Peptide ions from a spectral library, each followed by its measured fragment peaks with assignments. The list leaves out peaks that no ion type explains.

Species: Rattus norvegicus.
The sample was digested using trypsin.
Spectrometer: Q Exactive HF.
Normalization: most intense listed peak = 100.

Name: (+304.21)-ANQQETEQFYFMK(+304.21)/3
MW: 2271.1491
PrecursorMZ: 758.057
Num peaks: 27
120.081 50 immonium F
136.076 36 immonium Y
213.087 11 internal ET-18
231.098 16 internal ET
240.098 15 internal QE-18
258.108 14 internal QE
305.215 17 whole tag
348.257 18 a1
359.156 15 internal QET
376.252 24 b1
451.320 84 y1
490.295 29 b2
582.361 82 y2
618.353 68 b3
729.430 89 y3
746.412 73 b4
858.427 16 b5-17
875.454 100 b5
892.492 59 y4
958.491 28 b6-18
976.502 46 b6
1039.562 20 y5
1087.532 29 b7-18
1105.545 41 b7
1215.592 10 b8-18
1233.603 28 b8
1380.672 36 b9
Estimated confidence: firm, 99%

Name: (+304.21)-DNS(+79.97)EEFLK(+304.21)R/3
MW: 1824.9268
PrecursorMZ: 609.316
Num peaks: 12
120.081 40 immonium F
175.119 81 y1
305.214 40 whole tag
420.241 46 b1
590.393 29 y2-17
732.346 36 b4-98
861.389 46 b5-98
867.572 58 y4
996.614 34 y5
1125.655 30 y6
1308.721 100 y8-98
1389.659 44 y8-17
Estimated confidence: firm, 99%